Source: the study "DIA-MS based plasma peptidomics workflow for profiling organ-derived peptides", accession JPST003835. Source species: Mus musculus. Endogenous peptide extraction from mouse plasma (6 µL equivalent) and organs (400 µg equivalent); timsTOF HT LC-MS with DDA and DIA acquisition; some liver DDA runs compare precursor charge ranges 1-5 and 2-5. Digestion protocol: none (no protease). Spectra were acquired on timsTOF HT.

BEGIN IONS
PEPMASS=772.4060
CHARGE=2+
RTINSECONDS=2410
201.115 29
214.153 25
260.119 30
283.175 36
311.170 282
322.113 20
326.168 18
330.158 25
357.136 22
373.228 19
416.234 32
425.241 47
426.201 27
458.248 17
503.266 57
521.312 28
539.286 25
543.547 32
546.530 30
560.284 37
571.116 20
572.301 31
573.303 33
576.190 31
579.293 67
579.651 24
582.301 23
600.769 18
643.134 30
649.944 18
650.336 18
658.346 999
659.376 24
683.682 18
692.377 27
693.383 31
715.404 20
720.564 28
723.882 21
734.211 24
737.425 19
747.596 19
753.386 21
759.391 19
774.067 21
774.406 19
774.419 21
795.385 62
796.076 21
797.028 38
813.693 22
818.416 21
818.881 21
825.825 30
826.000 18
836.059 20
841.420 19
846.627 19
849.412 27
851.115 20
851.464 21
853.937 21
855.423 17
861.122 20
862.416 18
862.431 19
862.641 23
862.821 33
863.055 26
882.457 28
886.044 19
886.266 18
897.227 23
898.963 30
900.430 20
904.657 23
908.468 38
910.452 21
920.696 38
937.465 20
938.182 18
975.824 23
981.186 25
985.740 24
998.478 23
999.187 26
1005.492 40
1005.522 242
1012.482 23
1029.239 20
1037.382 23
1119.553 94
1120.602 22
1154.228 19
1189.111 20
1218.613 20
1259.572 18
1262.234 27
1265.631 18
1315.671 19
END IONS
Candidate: DIPVNPLCIYRSPG
Estimated probability: 99%
Modifications: none
Chemical formula: C69H110N18O20S
Calculated monoisotopic mass: 1542.7864 Da
Error: +7.1 ppm
Explained intensity: 52%
Bonds covered: 9 of 13
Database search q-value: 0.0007
Protein: Antithrombin-III (Serpinc1, P32261)
Residues: 47-60
Protein's organism: Mus musculus
Precursor neutral mass: 1542.797 Da
Peak identities: 260.119: y3, 579.293: y5, 692.377: y6, 795.385: y7, 908.468: y8, 1005.522: y9, 503.266: y9++, 1119.553: y10, 560.284: y10++, 1218.613: y11, 1315.671: y12, 658.346: y12++, 326.168: b3, 425.241: b4, 539.286: b5, 311.170: internal-PVN, 521.312: internal-PVNPL